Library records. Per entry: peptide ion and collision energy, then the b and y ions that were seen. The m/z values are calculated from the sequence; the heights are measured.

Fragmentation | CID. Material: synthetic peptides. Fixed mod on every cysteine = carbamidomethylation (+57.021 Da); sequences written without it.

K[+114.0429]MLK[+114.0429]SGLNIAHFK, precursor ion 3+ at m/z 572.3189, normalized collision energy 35
244.138 [10] <b(3)++>
294.181 [200] <y(2)+>
308.184 [20] <y(5)++>
365.207 [150] <b(4)++>
374.186 [250] <b(2)+>
408.723 [50] <b(5)++>
421.748 [120] <y(7)++>
431.240 [190] <y(3)+>
437.234 [50] <b(6)++>
450.259 [140] <y(8)++>
487.270 [370] <b(3)+>
493.776 [320] <b(7)++>
502.277 [770] <y(4)+>
550.798 [170] <b(8)++>
607.340 [210] <b(9)++>
615.361 [800] <y(5)+>
642.858 [110] <b(10)++>
671.385 [620] <y(11)++>
711.388 [460] <b(11)++>
729.408 [1000] <b(4)+>
736.906 [90] <y(12)++>
784.922 [200] <b(12)++>
816.440 [80] <b(5)+>
842.488 [110] <y(7)+>
873.461 [70] <b(6)+>
899.510 [110] <y(8)+>
986.545 [220] <b(7)+>
1100.588 [20] <b(8)+>

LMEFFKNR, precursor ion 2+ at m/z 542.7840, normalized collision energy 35
175.119 [50] <y(1)+>
245.132 [210] <b(2)+>
282.666 [20] <y(4)++>
289.162 [160] <y(2)+>
356.200 [90] <y(5)++>
374.174 [160] <b(3)+>
417.257 [260] <y(3)+>
420.722 [640] <y(6)++>
455.728 [20] <b(7)++>
486.242 [820] <y(7)++>
521.243 [170] <b(4)+>
564.325 [480] <y(4)+>
668.311 [50] <b(5)+>
711.394 [690] <y(5)+>
796.406 [20] <b(6)+>
840.436 [1000] <y(6)+>
910.449 [40] <b(7)+>
971.477 [50] <y(7)+>

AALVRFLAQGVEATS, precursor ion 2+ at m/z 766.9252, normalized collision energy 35
407.177 [80] <y(4)+>
485.795 [30] <b(9)++>
511.335 [40] <b(5)+>
514.306 [60] <b(10)++>
563.267 [40] <y(6)+>
563.840 [210] <b(11)++>
628.362 [280] <b(12)++>
639.346 [30] <y(12)++>
658.404 [60] <b(6)+>
663.880 [380] <b(13)++>
691.326 [180] <y(7)+>
695.888 [10] <y(13)++>
714.404 [1000] <b(14)++>
771.488 [130] <b(7)+>
842.525 [190] <b(8)+>
970.583 [210] <b(9)+>
1022.515 [20] <y(10)+>
1027.605 [50] <b(10)+>
1126.673 [450] <b(11)+>
1178.616 [10] <y(11)+>
1255.716 [120] <b(12)+>
1326.753 [60] <b(13)+>

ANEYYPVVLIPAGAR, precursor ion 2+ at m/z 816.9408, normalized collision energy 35
315.130 [20] <b(3)+>
349.221 [20] <y(7)++>
471.267 [630] <y(5)+>
478.193 [40] <b(4)+>
496.816 [20] <y(10)++>
578.348 [40] <y(11)++>
584.352 [250] <y(6)+>
641.257 [380] <b(5)+>
659.880 [20] <y(12)++>
697.436 [150] <y(7)+>
724.401 [50] <y(13)++>
738.309 [20] <b(6)+>
796.504 [140] <y(8)+>
837.378 [50] <b(7)+>
895.572 [30] <y(9)+>
936.446 [100] <b(8)+>
992.625 [1000] <y(10)+>
1049.530 [180] <b(9)+>
1155.688 [160] <y(11)+>
1162.614 [500] <b(10)+>
1318.752 [50] <y(12)+>
1458.763 [10] <b(14)+>

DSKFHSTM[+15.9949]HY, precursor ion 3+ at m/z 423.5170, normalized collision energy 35
182.081 [171] <y(1)+>
203.066 [39] <b(2)+>
308.148 [211] <b(5)++>
319.140 [39] <y(2)+>
327.631 [66] <y(5)++>
331.161 [26] <b(3)+>
351.664 [105] <b(6)++>
396.161 [974] <y(6)++>
402.188 [1000] <b(7)++>
466.175 [53] <y(3)+>
469.695 [184] <y(7)++>
475.705 [26] <b(8)++>
478.230 [66] <b(4)+>
533.742 [145] <y(8)++>
544.235 [329] <b(9)++>
567.223 [53] <y(4)+>
577.258 [105] <y(9)++>
615.289 [66] <b(5)+>
654.255 [132] <y(5)+>

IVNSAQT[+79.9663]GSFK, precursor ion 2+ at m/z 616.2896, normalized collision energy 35
213.160 [220] <b(2)+>
294.181 [50] <y(2)+>
327.203 [140] <b(3)+>
381.213 [30] <y(3)+>
409.676 [20] <y(7)++>
414.235 [70] <b(4)+>
438.235 [160] <y(4)+>
453.192 [40] <y(8)++>
485.272 [140] <b(5)+>
510.213 [800] <y(9)++>
559.748 [170] <y(10)++>
747.307 [200] <y(6)+>
794.344 [10] <b(7)+>
818.344 [200] <y(7)+>
851.366 [20] <b(8)+>
905.376 [340] <y(8)+>
938.398 [30] <b(9)+>
1019.419 [1000] <y(9)+>
1085.466 [20] <b(10)+>
1118.488 [40] <y(10)+>

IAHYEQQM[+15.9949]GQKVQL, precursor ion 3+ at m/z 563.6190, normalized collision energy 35
185.128 [50] <b(2)+>
243.129 [40] <b(4)++>
260.160 [40] <y(2)+>
359.229 [10] <y(3)+>
371.680 [10] <b(6)++>
410.223 [30] <y(7)++>
435.709 [50] <b(7)++>
474.253 [40] <y(8)++>
485.251 [20] <b(4)+>
487.324 [50] <y(4)+>
509.227 [150] <b(8)++>
537.737 [60] <b(9)++>
538.282 [50] <y(9)++>
601.767 [70] <b(10)++>
602.803 [20] <y(10)++>
614.293 [30] <b(5)+>
615.382 [30] <y(5)+>
665.814 [70] <b(11)++>
672.404 [130] <y(6)+>
684.335 [30] <y(11)++>
715.348 [480] <b(12)++>
742.352 [40] <b(6)+>
752.864 [170] <y(12)++>
779.378 [1000] <b(13)++>
788.383 [20] <y(13)++>
819.439 [40] <y(7)+>
870.410 [30] <b(7)+>

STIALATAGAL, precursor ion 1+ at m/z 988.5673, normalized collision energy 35
503.282 [29] <y(6)+>
557.329 [72] <b(6)+>
616.366 [43] <y(7)+>
658.377 [72] <b(7)+>
687.404 [29] <y(8)+>
729.414 [188] <b(8)+>
786.436 [217] <b(9)+>
800.488 [29] <y(9)+>
857.473 [1000] <b(10)+>

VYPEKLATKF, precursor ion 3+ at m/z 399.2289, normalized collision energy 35
263.139 [140] <b(2)+>
467.274 [1000] <y(8)++>
548.805 [20] <y(9)++>

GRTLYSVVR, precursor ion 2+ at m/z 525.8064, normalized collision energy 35
175.119 [390] <y(1)+>
214.130 [136] <b(2)+>
274.187 [68] <y(2)+>
315.178 [34] <b(3)+>
339.682 [17] <b(6)++>
373.256 [68] <y(3)+>
389.216 [34] <b(7)++>
428.262 [34] <b(4)+>
460.288 [339] <y(4)+>
497.296 [85] <y(8)++>
591.325 [119] <b(5)+>
623.351 [593] <y(5)+>
678.357 [136] <b(6)+>
736.435 [373] <y(6)+>
777.425 [644] <b(7)+>
837.483 [966] <y(7)+>
876.494 [1000] <b(8)+>